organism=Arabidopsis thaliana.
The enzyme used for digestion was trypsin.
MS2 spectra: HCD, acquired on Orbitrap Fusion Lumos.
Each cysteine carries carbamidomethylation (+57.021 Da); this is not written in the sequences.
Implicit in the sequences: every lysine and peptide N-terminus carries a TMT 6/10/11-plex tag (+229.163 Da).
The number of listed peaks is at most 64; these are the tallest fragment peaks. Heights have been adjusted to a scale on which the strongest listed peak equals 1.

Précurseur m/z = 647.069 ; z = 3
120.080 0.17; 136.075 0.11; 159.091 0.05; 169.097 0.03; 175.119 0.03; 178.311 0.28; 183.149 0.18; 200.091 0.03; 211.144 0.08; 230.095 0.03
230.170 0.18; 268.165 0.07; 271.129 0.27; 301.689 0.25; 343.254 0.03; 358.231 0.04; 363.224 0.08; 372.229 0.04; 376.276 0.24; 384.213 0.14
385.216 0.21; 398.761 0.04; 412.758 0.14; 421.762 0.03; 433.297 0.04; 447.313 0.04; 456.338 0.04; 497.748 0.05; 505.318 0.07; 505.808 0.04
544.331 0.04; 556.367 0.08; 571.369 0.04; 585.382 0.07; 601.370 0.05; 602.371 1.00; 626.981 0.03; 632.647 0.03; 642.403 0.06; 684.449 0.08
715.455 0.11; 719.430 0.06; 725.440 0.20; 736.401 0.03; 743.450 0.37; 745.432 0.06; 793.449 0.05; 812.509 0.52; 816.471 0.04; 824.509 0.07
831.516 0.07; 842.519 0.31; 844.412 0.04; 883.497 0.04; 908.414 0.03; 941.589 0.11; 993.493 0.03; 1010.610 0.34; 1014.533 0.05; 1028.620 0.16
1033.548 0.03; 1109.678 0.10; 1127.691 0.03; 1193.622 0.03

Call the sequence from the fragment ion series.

Neutral precursor mass: 1938.185 Da, from m/z 647.069 at charge 3+.

y ions read from the C-terminal end; the starting point is water plus a proton (19.018):
y1 376.276: +357.258 = K(+229.16)
y2 505.318: +129.042 = E
y3 602.371: +97.053 = P
y4 715.455: +113.084 = L/I
y5 812.509: +97.054 = P
End of the y ladder to MH+: 1126.68 = a stretch that the mass alone does not identify

Starting from a proton (1.007), the b series reads from the N-terminus:
b1 343.254: +342.247 = L/I with the terminal +229.16
b2 456.338: +113.084 = L/I
b3 585.382: +129.044 = E
b4 642.403: +57.021 = G
b5 743.450: +101.047 = T
b6 842.519: +99.069 = V
b7 941.589: +99.070 = V
b8 1028.620: +87.031 = S
b9 1127.691: +99.071 = V

The peptide that matches is LLEGTVVSVPIPEK, with a calculated mass of 1938.181 Da. Caveat: nothing in these steps tells L from I.

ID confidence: near certain
Fragment annotation:
| m/z | ion |
|---|---|
| 376.276 | y1 |
| 505.318 | y2 |
| 602.371 | y3 |
| 301.689 | y3²⁺ |
| 715.455 | y4 |
| 358.231 | y4²⁺ |
| 812.509 | y5 |
| 343.254 | b1 |
| 456.338 | b2 |
| 585.382 | b3 |
| 642.403 | b4 |
| 743.450 | b5 |
| 842.519 | b6 |
| 941.589 | b7 |
| 1028.620 | b8 |
| 1127.691 | b9 |
| 725.440 | b5-H2O |
| 824.509 | b6-H2O |
| 1010.610 | b8-H2O |
| 1109.678 | b9-H2O |
| 183.149 | internal-PI-CO |
| 211.144 | internal-PI |
| 230.170 | cleaved tag |